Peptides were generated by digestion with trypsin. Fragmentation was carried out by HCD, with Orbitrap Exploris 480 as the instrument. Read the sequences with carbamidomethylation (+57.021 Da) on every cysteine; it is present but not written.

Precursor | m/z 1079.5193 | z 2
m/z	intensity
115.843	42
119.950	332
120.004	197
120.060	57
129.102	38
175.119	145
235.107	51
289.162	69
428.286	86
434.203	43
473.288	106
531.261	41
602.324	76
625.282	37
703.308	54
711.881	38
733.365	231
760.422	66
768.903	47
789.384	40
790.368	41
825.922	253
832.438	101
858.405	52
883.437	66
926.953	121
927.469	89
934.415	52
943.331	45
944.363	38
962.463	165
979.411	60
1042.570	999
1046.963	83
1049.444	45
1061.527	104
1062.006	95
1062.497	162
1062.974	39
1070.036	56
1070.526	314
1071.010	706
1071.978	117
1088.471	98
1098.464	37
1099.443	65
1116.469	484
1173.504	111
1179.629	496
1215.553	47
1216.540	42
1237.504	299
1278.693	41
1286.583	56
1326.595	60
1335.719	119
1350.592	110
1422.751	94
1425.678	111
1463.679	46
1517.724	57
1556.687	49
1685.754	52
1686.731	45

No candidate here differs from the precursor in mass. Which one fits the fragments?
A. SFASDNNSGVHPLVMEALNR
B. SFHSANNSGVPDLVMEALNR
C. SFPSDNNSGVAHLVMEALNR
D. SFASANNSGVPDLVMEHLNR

A, i.e. SFASDNNSGVHPLVMEALNR.

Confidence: almost certain
Assignments: y1 175.12 | b2 235.11 | y2 289.16 | y4 473.29 | y5 602.32 | y13++ 711.88 | y6 733.37 | y14++ 768.90 | y15++ 825.92 | y7 832.44 | y16++ 883.44 | y17++ 926.95 | y18++ 962.46 | b10 979.41 | y9 1042.57 | parent-H2O++ 1070.53 | parent-NH3++ 1071.01 | a11 1088.47 | b11-H2O 1098.46 | b11-NH3 1099.44 | b11 1116.47 | y10 1179.63 | y11 1278.69 | b13 1326.60 | y12 1335.72 | y13 1422.75 | b14 1425.68 | b16 1685.75